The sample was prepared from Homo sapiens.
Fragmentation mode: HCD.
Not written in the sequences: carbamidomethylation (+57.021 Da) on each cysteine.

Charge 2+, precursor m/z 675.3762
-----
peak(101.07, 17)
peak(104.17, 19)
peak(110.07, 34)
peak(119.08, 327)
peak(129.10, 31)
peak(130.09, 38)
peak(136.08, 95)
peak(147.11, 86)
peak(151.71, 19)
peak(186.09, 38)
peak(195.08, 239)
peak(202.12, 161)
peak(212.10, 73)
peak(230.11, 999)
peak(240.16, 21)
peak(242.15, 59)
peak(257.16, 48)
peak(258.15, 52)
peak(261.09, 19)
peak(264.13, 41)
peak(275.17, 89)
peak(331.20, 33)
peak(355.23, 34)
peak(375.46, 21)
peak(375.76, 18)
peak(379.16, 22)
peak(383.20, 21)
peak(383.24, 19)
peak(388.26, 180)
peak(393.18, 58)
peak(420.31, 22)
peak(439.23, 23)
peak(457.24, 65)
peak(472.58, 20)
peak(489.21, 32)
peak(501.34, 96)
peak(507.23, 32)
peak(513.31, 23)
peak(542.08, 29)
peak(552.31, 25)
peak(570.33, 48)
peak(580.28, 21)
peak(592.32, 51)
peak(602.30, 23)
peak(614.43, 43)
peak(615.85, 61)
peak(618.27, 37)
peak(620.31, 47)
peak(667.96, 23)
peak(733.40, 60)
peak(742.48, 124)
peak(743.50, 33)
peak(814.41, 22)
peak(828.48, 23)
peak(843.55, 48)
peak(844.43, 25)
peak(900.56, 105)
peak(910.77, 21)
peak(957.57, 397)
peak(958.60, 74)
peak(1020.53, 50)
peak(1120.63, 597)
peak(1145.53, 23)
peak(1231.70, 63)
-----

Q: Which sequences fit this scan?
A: TQYGGTGALILQK
Certainty: secure, 99%
Also possible: none

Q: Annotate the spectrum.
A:
  230.11 b2
  1120.63 y11
  957.57 y10
  388.26 y3
  202.12 a2
  742.48 y7
  900.56 y9
  501.34 y4
  136.08 imm(Y)
  275.17 y2
  147.11 y1
  212.10 b2-H2O
  615.85 y12-H2O 2+
  242.15 internal LQ
  393.18 b3
  258.15 y2-NH3
  257.16 y2-H2O
  614.43 y5
  130.09 y1-NH3
  355.23 internal ILQ
  507.23 b5
  489.21 b5-H2O
  129.10 y1-H2O
  552.31 y11-NH3 2+
  379.16 internal YGGT
  101.07 imm(Q)

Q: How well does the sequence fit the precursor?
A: Error +2.1 ppm vs. calculated m/z 675.3748.

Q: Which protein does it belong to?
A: Suppressor of tumorigenicity 14 protein (ST14, Q9Y5Y6), residues 753 to 765.

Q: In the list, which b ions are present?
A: b2, b3 and b5.